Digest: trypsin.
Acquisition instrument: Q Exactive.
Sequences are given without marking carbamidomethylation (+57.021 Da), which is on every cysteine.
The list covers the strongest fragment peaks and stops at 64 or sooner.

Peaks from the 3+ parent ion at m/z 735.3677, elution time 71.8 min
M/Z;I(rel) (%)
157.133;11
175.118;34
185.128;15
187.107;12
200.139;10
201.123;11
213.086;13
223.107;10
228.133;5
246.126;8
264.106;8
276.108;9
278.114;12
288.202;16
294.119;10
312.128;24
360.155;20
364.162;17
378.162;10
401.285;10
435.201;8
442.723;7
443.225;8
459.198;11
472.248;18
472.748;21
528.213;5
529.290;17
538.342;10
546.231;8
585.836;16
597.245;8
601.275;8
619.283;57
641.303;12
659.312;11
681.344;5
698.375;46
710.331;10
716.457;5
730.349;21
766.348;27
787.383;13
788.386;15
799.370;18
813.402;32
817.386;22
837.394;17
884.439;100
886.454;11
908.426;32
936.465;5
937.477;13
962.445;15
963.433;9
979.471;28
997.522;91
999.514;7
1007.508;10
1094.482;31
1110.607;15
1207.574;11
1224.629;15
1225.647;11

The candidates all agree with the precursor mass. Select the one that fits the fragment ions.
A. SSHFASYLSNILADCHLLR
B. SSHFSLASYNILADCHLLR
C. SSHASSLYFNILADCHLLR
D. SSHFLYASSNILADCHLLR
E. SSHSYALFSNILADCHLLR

B, peptide SSHFSLASYNILADCHLLR.

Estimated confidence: almost certain, 99%
What each peak is:
157.133,internal LA-CO
175.118,y1
185.128,internal LA
200.139,internal NI-CO
201.123,internal SL
228.133,internal NI
278.114,internal YN
288.202,y2
294.119,b3-H2O
312.128,b3
401.285,y3
442.723,y7++
443.225,y7++ iso1
459.198,b4
528.213,b5-H2O
538.342,y4
546.231,b5
641.303,b6-H2O
659.312,b6
681.344,y5-NH3
698.375,y5
730.349,b7
799.370,b8-H2O
813.402,y6
817.386,b8
884.439,y7
997.522,y8
1094.482,b10
1110.607,y9
1207.574,b11
Looks chimeric with: ETFLAAAFPSACGK, charge 2, m/z 735.36; its peaks: y3 364.162, b3 378.162, y4 435.201, y6 619.283, y7 766.348, y8 837.394, y9 908.426